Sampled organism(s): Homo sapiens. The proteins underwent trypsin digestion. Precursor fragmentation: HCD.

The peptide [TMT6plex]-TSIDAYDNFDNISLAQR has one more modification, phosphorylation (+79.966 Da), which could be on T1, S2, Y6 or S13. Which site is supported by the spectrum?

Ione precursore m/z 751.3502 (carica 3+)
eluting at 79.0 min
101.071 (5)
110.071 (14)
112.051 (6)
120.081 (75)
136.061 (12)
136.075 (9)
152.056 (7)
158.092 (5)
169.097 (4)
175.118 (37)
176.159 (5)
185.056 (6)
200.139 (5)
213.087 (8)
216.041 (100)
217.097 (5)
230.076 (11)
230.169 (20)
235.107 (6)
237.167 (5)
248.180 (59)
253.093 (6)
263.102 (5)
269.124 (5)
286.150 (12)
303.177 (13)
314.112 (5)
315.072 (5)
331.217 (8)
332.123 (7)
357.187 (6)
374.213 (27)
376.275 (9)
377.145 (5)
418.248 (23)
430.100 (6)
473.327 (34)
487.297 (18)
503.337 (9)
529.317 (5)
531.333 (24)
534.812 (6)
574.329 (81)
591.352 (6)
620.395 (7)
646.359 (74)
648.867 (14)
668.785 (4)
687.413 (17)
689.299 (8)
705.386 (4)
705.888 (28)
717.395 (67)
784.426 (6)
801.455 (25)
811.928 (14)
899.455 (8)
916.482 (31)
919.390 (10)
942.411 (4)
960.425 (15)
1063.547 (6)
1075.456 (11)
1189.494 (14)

Y6 bears the modification, and the peptide is [TMT6plex]-TSIDAY[Phospho]DNFDNISLAQR. Ion(s) b(3) at 531.333, b(4) at 646.359 and b(5) at 717.395: match for Y6, no match for S2. Looking at b(3) at 531.333, b(4) at 646.359 and b(5) at 717.395, the match is with Y6, not with T1. The signal assigned to y(5) at 574.329, y(7) at 801.455 and y(8) at 916.482 is compatible with Y6 and not with S13.

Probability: 99%
Explained peaks: 101.071 imm(Q) | 120.081 imm(F) | 136.075 imm(Y) | 158.092 y(1)-NH3 | 175.118 y(1) | 216.041 imm(Y(ph)) | 230.076 internal-DN | 230.169 tag ion | 235.107 internal-FD-CO | 263.102 internal-FD | 286.150 y(2)-NH3 | 303.177 y(2) | 315.072 internal-AY[Phospho] | 331.217 b(1) | 357.187 y(3)-NH3 | 374.213 y(3) | 377.145 internal-DNF | 418.248 b(2) | 430.100 internal-DAY[Phospho] | 487.297 y(4) | 503.337 a(3) | 531.333 b(3) | 574.329 y(5) | 646.359 b(4) | 687.413 y(6) | 717.395 b(5) | 784.426 y(7)-NH3 | 801.455 y(7) | 899.455 y(8)-NH3 | 916.482 y(8) | 942.411 b(6)-H2O | 960.425 b(6) | 1063.547 y(9) | 1075.456 b(7) | 1189.494 b(8)